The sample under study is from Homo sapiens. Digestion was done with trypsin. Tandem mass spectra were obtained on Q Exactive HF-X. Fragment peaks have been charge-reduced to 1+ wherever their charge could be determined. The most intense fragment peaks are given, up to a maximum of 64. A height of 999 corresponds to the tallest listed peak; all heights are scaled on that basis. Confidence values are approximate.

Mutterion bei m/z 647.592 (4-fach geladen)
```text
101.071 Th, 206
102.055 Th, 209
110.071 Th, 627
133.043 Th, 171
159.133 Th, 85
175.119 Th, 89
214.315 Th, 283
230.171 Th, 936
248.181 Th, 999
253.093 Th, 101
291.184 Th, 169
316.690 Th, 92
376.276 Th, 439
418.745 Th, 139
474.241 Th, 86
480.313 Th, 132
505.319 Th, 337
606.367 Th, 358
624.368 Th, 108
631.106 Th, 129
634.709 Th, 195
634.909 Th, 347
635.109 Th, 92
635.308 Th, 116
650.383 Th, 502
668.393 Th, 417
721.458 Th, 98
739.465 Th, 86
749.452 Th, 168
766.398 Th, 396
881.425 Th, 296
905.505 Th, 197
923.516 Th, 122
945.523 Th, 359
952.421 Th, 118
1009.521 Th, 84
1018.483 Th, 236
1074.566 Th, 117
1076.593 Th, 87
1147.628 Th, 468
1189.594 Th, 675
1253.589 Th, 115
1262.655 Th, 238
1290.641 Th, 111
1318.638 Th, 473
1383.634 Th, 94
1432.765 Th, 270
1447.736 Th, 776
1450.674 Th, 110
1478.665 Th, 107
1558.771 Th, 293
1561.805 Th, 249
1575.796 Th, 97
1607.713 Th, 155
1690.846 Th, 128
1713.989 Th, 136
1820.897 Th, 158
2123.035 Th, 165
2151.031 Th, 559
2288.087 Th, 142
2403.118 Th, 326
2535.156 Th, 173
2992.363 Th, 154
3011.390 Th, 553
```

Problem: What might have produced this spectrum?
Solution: {"[TMT6plex]-LHTSVSSAQGQDAAQSEEK[TMT6plex]R": "very high"}

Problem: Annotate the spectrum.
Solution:
mz,ion
101.071,immonium Q
102.055,immonium E
110.071,immonium H
175.119,y1+
230.171,cleaved tag
291.184,b3++
418.745,b6-H2O++
480.313,b2+
650.383,b4-H2O+
668.393,b4+
749.452,b5-H2O+
923.516,b7-H2O+
1076.593,y7+
1147.628,y8+
1262.655,y9+
1447.736,y11+
1558.771,y12-NH3+
1575.796,y12+
1820.897,y15+

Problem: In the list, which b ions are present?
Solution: b2, b3 and b4.

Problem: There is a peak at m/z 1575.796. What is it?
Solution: That's y12+ at m/z 1575.796, in other words the last 12 residues (QGQDAAQSEEKR), charge 1+.